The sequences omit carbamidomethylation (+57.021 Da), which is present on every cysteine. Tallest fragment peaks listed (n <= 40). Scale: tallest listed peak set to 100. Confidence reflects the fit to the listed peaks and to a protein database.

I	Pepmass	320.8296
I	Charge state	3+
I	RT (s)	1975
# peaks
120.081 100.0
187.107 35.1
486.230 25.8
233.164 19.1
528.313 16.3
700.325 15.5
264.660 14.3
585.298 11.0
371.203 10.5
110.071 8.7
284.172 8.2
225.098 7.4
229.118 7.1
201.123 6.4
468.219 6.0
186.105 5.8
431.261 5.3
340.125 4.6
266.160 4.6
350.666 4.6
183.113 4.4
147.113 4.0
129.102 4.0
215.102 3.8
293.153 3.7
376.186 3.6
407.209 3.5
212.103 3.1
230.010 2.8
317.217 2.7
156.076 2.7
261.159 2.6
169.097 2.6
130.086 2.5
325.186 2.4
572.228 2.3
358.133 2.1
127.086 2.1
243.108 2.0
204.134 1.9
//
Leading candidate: FLDVN(+0.98)SHK
How sure: 0.99
Formula: C43H65N11O14; Precursor mass error: -4.4 ppm; Bonds covered: 7 of 7; Protein match: Gamma-tubulin complex component 5 (TUBGCP5, Q96RT8); Position in protein: 53-60; Protein's organism: Homo sapiens; Neutral mass: 959.467 Da
What each peak is: 120.081: imm(F), 187.107: internal-DV-CO, 486.230: y4, 233.164: a2, 700.325: y6, 585.298: y5, 371.203: y3, 110.071: imm(H), 284.172: y2, 225.098: internal-SH, 229.118: internal-LD, 201.123: internal-LD-CO, 468.219: y4-H2O, 186.105: y3 2+, 340.125: internal-N(+0.98)SH, 266.160: y2-H2O, 350.666: y6 2+, 147.113: y1, 129.102: y1-H2O, 215.102: internal-DV, 293.153: y5 2+, 376.186: b3, 407.209: y7 2+, 261.159: b2, 130.086: y1-NH3

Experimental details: Biological source: Homo sapiens. Digestion: trypsin. The fragmentation method was HCD.